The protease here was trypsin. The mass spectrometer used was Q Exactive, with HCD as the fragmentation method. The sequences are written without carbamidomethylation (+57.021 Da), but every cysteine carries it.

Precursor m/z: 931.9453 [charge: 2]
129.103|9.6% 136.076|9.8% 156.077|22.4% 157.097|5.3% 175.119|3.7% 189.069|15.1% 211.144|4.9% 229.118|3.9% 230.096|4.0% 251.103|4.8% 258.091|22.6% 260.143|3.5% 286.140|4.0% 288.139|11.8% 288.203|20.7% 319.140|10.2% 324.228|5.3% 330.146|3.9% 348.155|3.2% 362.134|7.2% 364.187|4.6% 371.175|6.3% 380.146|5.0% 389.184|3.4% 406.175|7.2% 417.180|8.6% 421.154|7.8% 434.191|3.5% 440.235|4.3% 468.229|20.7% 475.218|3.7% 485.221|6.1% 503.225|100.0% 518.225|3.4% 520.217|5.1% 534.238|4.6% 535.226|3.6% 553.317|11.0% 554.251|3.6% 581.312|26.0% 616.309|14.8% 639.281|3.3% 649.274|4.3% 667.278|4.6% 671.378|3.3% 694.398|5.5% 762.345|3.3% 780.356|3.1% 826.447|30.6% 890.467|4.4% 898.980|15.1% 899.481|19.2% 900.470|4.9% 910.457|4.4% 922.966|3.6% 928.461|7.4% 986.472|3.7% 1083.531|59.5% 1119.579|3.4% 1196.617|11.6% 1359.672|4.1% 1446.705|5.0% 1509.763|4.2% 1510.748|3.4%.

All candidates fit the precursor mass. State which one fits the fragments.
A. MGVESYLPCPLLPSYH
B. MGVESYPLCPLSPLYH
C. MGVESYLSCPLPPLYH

MGVESYLPCPLLPSYH, choice A.

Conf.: 0.99
What each peak is:
m/z 156.077: y1
m/z 319.140: y2
m/z 406.175: y3
m/z 503.225: y4
m/z 616.309: y5
m/z 826.447: y7
m/z 986.472: y8
m/z 1083.531: y9
m/z 1196.617: y10
m/z 1359.672: y11
m/z 1446.705: y12
m/z 189.069: b2
m/z 288.139: b3
m/z 417.180: b4
m/z 667.278: b6
m/z 780.356: b7
m/z 485.221: y4-H2O
m/z 649.274: b6-H2O
m/z 762.345: b7-H2O
m/z 260.143: a3
m/z 389.184: a4
m/z 639.281: a6
m/z 129.103: int. GV-CO
m/z 157.097: int. GV
m/z 211.144: int. LP
m/z 229.118: int. VE
m/z 230.096: int. PC-CO
m/z 251.103: int. SY
m/z 258.091: int. PC
m/z 286.140: int. GVE
m/z 324.228: int. PLL
m/z 330.146: int. PSY-H2O
m/z 348.155: int. PSY
m/z 362.134: int. ESY-H2O
m/z 364.187: int. SYL
m/z 371.175: int. LPC
m/z 380.146: int. ESY
m/z 468.229: int. LPCP
m/z 534.238: int. YLPC
m/z 581.312: int. PCPLL
m/z 671.378: int. PLLPSY
m/z 136.076: imm Y